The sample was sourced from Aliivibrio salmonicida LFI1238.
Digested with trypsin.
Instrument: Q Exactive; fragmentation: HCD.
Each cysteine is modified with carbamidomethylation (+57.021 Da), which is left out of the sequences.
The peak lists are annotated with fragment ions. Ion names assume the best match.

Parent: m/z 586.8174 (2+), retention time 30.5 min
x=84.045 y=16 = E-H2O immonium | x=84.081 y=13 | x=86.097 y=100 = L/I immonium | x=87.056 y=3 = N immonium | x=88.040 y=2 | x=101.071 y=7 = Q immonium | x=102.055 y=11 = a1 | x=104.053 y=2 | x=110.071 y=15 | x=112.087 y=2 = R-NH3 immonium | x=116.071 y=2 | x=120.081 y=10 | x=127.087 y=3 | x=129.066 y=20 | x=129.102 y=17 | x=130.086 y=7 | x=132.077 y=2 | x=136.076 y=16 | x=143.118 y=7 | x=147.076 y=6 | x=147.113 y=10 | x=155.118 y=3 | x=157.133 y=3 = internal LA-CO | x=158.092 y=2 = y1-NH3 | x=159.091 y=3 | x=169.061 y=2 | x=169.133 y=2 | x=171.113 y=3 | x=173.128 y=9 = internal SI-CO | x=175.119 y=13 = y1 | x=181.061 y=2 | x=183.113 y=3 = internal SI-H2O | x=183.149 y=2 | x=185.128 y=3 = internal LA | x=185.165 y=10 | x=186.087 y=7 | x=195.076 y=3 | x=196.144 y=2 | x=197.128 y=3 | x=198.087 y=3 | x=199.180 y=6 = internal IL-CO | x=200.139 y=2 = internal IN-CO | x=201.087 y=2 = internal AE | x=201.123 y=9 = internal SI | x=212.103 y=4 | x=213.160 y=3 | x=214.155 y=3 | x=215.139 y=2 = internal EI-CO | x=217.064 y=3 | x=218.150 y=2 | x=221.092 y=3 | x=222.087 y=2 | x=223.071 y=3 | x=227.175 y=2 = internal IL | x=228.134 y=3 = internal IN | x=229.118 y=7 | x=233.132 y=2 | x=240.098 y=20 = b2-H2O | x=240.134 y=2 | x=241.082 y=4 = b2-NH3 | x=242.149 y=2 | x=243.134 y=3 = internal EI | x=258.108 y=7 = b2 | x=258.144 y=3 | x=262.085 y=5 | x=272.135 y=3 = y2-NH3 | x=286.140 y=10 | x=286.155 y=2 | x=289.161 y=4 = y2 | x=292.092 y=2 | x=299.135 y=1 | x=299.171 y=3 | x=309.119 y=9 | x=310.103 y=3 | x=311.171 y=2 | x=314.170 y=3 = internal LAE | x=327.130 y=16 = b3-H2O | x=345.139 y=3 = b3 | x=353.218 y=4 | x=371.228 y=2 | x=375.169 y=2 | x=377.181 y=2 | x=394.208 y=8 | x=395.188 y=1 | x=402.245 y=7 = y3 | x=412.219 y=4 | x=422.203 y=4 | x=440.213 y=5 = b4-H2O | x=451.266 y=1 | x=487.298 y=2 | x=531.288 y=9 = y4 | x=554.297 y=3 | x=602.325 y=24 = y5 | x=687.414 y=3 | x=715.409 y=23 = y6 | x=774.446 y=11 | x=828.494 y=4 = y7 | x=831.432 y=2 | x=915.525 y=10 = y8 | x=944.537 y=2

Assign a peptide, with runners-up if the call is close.
EQSILAEINR [0.99]